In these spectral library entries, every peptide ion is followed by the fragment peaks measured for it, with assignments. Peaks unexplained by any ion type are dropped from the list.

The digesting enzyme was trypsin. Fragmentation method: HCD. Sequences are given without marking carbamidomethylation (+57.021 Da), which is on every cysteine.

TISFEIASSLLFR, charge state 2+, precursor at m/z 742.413
picco 175.119 int. 16 <y1>
picco 187.144 int. 100 <a2>
picco 201.123 int. 5 <int. IS>
picco 207.113 int. 22 <int. SF-CO>
picco 215.138 int. 38 <b2>
picco 235.108 int. 14 <int. SF>
picco 243.133 int. 3 <int. EI>
picco 277.117 int. 3 <int. FE>
picco 284.161 int. 17 <b3-H2O>
picco 302.172 int. 11 <b3>
picco 364.150 int. 15 <int. SFE>
picco 431.228 int. 6 <b4-H2O>
picco 435.276 int. 3 <y3>
picco 548.353 int. 4 <y4>
picco 560.272 int. 4 <b5-H2O>
picco 578.282 int. 5 <b5>
picco 635.388 int. 7 <y5>
picco 722.424 int. 33 <y6>
picco 793.457 int. 74 <y7>
picco 906.542 int. 49 <y8>
picco 1035.583 int. 38 <y9>
picco 1182.658 int. 18 <y10>
picco 1269.678 int. 79 <y11>
Certainty: near certain, 99%

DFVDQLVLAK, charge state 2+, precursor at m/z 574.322
picco 147.113 int. 6 <y1>
picco 213.159 int. 3 <int. LV>
picco 215.102 int. 3 <int. VD>
picco 218.150 int. 10 <y2>
picco 235.107 int. 100 <a2>
picco 244.093 int. 10 <int. DQ>
picco 263.102 int. 36 <b2>
picco 331.234 int. 19 <y3>
picco 341.218 int. 3 <int. QLV>
picco 343.161 int. 7 <int. VDQ>
picco 357.177 int. 18 <int. DQL>
picco 362.172 int. 4 <b3>
picco 430.302 int. 11 <y4>
picco 456.245 int. 18 <int. VDQL>
picco 543.385 int. 5 <y5>
picco 654.422 int. 4 <y6-NH3>
picco 671.446 int. 9 <y6>
picco 769.451 int. 2 <y7-NH3>
picco 786.470 int. 34 <y7>
picco 885.539 int. 22 <y8>
Certainty: near certain, 99%

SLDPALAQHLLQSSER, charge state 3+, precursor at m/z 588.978
picco 141.102 int. 6 <int. PA-CO>
picco 169.097 int. 14 <int. PA>
picco 173.128 int. 100 <a2>
picco 175.118 int. 10 <y1>
picco 185.092 int. 5 <int. DP-CO>
picco 201.123 int. 33 <b2>
picco 213.087 int. 7 <int. DP>
picco 229.119 int. 5 <int. LD>
picco 282.180 int. 10 <int. PAL>
picco 284.124 int. 18 <int. DPA>
picco 316.150 int. 16 <b3>
picco 353.219 int. 6 <int. PALA>
picco 397.206 int. 8 <int. LDPA>
picco 450.247 int. 5 <int. LAQH>
picco 478.227 int. 11 <y4>
picco 483.933 int. 7 <y13^3>
picco 485.259 int. 14 <y8^2>
picco 540.285 int. 7 <y9-H2O^2>
picco 584.807 int. 12 <y10^2>
picco 606.283 int. 20 <y5>
picco 618.334 int. 10 <int. PALAQH>
picco 641.350 int. 9 <y11^2>
picco 641.850 int. 10 <y11^2 isotope>
picco 676.869 int. 13 <y12^2>
picco 719.367 int. 36 <y6>
picco 725.393 int. 43 <y13^2>
picco 782.906 int. 10 <y14^2>
picco 783.406 int. 14 <y14^2 isotope>
picco 832.453 int. 26 <y7>
picco 969.510 int. 33 <y8>
picco 1097.564 int. 15 <y9>
picco 1168.615 int. 21 <y10>
picco 1281.680 int. 6 <y11>
picco 1282.690 int. 6 <y11 isotope>
Certainty: near certain, 99%